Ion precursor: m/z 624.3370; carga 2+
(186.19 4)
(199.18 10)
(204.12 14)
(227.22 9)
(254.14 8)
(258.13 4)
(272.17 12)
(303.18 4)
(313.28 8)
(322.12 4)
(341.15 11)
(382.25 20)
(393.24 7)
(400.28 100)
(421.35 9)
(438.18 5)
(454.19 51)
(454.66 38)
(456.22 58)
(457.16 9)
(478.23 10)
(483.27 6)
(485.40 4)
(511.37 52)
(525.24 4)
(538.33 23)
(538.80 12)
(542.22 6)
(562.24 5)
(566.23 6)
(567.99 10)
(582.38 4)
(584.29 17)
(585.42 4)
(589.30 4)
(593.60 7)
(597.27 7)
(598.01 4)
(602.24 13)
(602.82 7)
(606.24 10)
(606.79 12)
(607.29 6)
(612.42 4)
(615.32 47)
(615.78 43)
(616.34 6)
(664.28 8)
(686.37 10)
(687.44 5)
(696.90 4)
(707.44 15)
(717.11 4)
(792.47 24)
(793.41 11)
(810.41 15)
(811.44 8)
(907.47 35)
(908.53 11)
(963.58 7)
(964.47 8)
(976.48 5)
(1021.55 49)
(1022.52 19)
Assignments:
- y2, 272.17
- y4, 456.22
- y5, 584.29
- y7, 810.41
- y8, 907.47
- y8²⁺, 454.19
- y9, 964.47
- y10, 1021.55
- y10²⁺, 511.37
- y11²⁺, 567.99
- b2, 227.22
- b7, 664.28
- b8, 792.47
- b10, 976.48
- y2-H2O, 254.14
- y5-H2O, 566.23
- a2, 199.18
- a4, 313.28
- b4 or y3-H2O, 341.15
- prec-H2O²⁺, 615.32
- y4 M+1, 457.16
- y5 M+1, 585.42
- y7 M+1, 811.44
- y8 M+1, 908.53
- y10 M+1, 1022.52
Suggested sequence: LLGGPPEQPSPR
Confidence: 0.99
Modified residues: none
Theoretical neutral mass: 1246.6670 Da
Matched intensity: 52%
Cleavages seen: 8 of 11
From protein: RGS domain-containing protein (AB1Y20_021435, A0AB34JM30)
Location: 79-90
Organism: Prymnesium parvum
Neutral mass: 1246.659 Da

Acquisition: Taxonomy: Prymnesium parvum. The sample: strain: 12B1; material: lyophilized cell pellet; extract: tryptic peptides (urea/SDS lysate). Proteins were cut into peptides with trypsin. Instrument = Orbitrap Fusion; fragmentation = CID. Fragment m/z values are accurate only to about 0.5.